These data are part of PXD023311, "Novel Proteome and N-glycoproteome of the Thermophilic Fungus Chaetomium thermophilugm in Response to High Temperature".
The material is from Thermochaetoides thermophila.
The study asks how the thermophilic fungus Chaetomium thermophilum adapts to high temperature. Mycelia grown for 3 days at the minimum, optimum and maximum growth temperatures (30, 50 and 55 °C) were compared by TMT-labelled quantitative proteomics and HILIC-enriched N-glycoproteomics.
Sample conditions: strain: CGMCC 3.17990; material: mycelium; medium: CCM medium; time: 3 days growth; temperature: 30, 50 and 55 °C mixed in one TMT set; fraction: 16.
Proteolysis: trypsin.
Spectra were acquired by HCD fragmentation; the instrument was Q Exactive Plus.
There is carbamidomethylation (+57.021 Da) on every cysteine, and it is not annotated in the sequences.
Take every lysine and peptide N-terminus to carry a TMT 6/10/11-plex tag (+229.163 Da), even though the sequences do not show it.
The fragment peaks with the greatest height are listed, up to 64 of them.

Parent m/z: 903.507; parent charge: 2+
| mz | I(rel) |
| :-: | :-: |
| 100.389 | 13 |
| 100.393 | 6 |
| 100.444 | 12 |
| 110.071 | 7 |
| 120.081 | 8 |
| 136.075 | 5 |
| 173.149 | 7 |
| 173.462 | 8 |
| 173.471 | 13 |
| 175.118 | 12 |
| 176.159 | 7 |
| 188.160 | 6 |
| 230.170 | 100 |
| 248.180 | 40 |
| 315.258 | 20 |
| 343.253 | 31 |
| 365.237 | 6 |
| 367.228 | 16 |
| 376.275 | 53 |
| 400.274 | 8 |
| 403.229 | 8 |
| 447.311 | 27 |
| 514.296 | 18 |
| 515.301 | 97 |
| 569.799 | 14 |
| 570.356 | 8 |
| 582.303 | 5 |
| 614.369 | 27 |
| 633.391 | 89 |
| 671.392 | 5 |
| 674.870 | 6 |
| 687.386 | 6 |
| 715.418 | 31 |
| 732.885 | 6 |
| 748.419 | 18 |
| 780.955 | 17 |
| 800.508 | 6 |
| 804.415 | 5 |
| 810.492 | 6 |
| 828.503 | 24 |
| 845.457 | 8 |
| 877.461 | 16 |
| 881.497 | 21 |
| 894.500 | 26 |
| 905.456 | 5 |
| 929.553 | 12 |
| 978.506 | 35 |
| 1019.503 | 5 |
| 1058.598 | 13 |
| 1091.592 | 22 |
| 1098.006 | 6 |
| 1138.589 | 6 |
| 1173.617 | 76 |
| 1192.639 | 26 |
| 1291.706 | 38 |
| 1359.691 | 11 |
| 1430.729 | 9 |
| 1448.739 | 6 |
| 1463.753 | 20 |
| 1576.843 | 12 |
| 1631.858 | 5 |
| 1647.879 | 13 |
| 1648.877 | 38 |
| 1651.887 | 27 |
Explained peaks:
230.170 tag ion
515.301 b(3)
633.391 y(3)
1173.617 b(9)
376.275 y(1)
1291.706 y(9)
978.506 y(6)
715.418 b(5)
343.253 b(1)
614.369 b(4)
447.311 y(2)
894.500 precursor-H2O²⁺
1192.639 y(8)
828.503 b(6)
1091.592 y(7)
1463.753 y(11)
315.258 a(1)
748.419 y(4)
877.461 y(5)
1058.598 b(8)
929.553 b(7)
1359.691 b(10)
1430.729 b(11)
400.274 b(2)
800.508 a(6)
810.492 b(6)-H2O
Best match: LGDVTLTEDWAK
Probability correct: 99%
Competing matches: nothing close
Modified residues: only the fixed ones; Cleavages seen: 11 of 11; From protein: Putative suppressor of profilin protein (CTHT_0036620, G0S7K3); Location: 761-772; Stretches of unproven order: none